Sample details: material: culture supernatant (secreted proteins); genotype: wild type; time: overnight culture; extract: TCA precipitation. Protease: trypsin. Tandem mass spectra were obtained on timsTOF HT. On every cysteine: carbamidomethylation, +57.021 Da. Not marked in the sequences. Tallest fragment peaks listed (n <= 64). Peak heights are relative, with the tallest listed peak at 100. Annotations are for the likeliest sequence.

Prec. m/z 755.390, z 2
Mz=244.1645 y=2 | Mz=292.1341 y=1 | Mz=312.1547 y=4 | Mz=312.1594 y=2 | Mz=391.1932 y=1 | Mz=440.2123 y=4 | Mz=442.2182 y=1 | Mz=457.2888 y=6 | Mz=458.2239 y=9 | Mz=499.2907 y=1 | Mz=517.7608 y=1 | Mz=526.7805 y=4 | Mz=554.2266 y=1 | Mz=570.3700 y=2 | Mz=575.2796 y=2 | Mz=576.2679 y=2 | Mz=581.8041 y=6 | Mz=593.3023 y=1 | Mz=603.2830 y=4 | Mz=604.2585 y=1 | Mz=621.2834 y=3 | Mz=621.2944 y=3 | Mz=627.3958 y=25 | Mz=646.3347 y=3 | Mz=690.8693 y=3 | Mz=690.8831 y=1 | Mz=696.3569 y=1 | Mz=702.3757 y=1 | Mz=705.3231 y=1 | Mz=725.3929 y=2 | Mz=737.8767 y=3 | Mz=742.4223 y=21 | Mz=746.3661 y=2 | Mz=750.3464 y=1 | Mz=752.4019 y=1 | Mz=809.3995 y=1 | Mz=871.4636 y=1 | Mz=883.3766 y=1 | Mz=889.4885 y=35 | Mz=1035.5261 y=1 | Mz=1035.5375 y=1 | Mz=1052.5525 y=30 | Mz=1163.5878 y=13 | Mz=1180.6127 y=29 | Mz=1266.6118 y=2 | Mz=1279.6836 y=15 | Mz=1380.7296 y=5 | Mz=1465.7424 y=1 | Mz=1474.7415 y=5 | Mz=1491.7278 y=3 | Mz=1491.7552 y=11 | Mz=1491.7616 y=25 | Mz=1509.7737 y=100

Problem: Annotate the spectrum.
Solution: y2 at 244.1645; y4 at 457.2888; y5 at 570.3700; y6 at 627.3958; y7 at 742.4223; y8 at 889.4885; y9 at 1052.5525; y9^2 at 526.7805; y10 at 1180.6127; y11 at 1279.6836; y12 at 1380.7296; y12^2 at 690.8693; b4 at 458.2239; b5 at 621.2834; b7 at 883.3766; b11 at 1266.6118; y7-17 at 725.3929; y9-17 at 1035.5261; y10-17 at 1163.5878; y10-18^2 at 581.8041; b3-18 at 312.1547; b4-18 at 440.2123; b5-18 at 603.2830; b5-17 at 604.2585; b6-18 at 750.3464; prec at 1509.7737; int QYFD at 554.2266

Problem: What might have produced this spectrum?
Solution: {"ETVQYFDGLGRPK": "firm, 99%"}

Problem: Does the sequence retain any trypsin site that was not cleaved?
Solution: Count: 0.

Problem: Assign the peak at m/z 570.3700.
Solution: The peak at m/z 570.3700 is assigned to y5, which represents the last 5 residues (LGRPK), charge 1+.

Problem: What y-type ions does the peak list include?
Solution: y2, y4, y5, y6, y7, y8, y9, y10, y11 and y12.